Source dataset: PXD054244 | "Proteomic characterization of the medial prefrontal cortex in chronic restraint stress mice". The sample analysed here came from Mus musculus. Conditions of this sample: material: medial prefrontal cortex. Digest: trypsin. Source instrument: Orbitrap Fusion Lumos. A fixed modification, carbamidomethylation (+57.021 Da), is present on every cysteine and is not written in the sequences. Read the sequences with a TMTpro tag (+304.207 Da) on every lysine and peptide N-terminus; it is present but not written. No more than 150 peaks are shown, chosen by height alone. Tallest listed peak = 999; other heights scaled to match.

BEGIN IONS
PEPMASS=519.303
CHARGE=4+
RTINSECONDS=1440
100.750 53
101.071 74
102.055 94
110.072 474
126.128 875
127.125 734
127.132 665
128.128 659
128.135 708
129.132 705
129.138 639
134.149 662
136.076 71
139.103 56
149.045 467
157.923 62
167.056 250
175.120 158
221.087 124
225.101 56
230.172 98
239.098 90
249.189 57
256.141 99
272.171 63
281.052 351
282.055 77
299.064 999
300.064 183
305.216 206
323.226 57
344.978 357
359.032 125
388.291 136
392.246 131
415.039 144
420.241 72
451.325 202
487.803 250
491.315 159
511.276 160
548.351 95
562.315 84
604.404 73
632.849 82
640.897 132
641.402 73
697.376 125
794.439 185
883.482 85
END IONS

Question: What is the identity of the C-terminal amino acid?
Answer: Arginine, written R.

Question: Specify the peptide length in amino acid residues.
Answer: Number of residues: 13.

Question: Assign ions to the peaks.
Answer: y1 +R (175.120); y4 +HQA (511.276); y4^2 (256.141); y6 +SV (697.376); y7 +P (794.439); b1 +S (392.246); b2 +V (491.315); b3 +L (604.404); b6^2 +EKD (640.897); immonium Q (101.071); immonium E (102.055); immonium H (110.072); intact tag (305.216); reporter (126.128); reporter (127.125); reporter (127.132); reporter (128.128); reporter (128.135); reporter (129.132); reporter (129.138); reporter (134.149); b6^2 iso1 (641.402)

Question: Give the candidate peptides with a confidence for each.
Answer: SVLEKDPSVHQAR
Match probability: 99%

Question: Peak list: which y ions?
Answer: y1, y4, y6 and y7.

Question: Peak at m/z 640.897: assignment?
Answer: The identity of the m/z 640.897 peak is b6^2: the first 6 residues (SVLEKD), charge 2+.

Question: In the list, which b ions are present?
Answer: b1, b2, b3 and b6.

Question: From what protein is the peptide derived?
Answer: Tetratricopeptide repeat protein 1 (Ttc1, Q91Z38), residues 214 to 226.